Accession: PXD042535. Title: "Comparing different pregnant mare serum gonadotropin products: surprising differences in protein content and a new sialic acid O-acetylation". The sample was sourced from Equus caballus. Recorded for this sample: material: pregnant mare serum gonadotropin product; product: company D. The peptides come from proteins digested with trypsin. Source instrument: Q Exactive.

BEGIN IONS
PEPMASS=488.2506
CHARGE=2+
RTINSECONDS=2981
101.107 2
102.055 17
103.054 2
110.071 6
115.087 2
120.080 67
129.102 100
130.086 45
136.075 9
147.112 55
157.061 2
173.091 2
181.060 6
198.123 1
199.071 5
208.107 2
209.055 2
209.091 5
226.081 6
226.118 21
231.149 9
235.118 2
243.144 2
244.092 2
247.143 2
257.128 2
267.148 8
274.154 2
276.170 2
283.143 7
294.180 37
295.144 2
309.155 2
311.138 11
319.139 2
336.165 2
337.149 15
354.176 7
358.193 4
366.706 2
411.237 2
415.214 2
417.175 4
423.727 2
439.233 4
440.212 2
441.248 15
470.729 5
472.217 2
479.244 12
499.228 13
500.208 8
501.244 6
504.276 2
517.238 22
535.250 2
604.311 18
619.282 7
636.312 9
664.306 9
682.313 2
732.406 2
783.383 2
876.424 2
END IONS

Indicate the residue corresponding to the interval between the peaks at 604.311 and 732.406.
The difference is 128.095, which corresponds to lysine (K), residue mass 128.095.

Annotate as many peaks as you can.
101.11 [imm. K], 102.06 [a_1], 120.08 [imm. F], 129.10 [y_1-H2O], 130.09 [y_1-NH3], 136.08 [imm. Y], 147.11 [y_1], 226.08 [b_2-H2O], 243.14 [internal-NK], 244.09 [b_2], 267.15 [internal-FF-CO], 276.17 [y_2-H2O], 283.14 [internal-YF-CO], 294.18 [y_2], 295.14 [internal-FF], 311.14 [internal-YF], 354.18 [b_3-H2O], 358.19 [y_5-NH3^2], 366.71 [y_5^2], 415.21 [y_6-NH3^2], 423.73 [y_6^2], 439.23 [internal-KYF], 441.25 [y_3], 479.24 [precursor-H2O^2], 517.24 [b_4-H2O], 535.25 [b_4], 604.31 [y_4], 664.31 [b_5-H2O], 682.31 [b_5], 732.41 [y_5]

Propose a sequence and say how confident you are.
ENKYFFK (high, 99%)

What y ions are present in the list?
y1, y2, y3, y4, y5 and y6.

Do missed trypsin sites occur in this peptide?
Yes, 1: after K3.

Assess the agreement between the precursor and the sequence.
Referenced to the computed m/z of 488.2504, the error is +0.5 ppm.

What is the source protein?
Glycoprotein hormones alpha chain (CGA, P01220), residues 42 to 48.